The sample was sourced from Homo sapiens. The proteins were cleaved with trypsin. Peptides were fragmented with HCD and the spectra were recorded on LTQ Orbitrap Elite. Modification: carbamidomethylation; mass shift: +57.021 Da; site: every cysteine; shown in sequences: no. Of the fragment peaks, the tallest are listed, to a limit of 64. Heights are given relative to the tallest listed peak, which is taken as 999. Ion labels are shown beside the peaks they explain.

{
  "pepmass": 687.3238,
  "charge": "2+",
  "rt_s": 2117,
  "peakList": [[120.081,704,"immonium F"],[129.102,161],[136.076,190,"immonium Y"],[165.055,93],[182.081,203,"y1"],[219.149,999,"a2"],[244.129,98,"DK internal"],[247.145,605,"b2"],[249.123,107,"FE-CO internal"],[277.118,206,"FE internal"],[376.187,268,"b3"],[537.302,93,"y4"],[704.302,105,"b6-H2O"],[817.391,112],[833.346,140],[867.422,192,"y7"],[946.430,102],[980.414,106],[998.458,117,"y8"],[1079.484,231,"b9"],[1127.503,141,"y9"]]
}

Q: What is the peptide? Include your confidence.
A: VFEMSQDKNLY - 99%

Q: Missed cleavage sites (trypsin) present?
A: Number missed: 1, directly after K8.

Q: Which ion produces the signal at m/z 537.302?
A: m/z 537.302, ion y4, the last 4 residues (KNLY), charge 1+.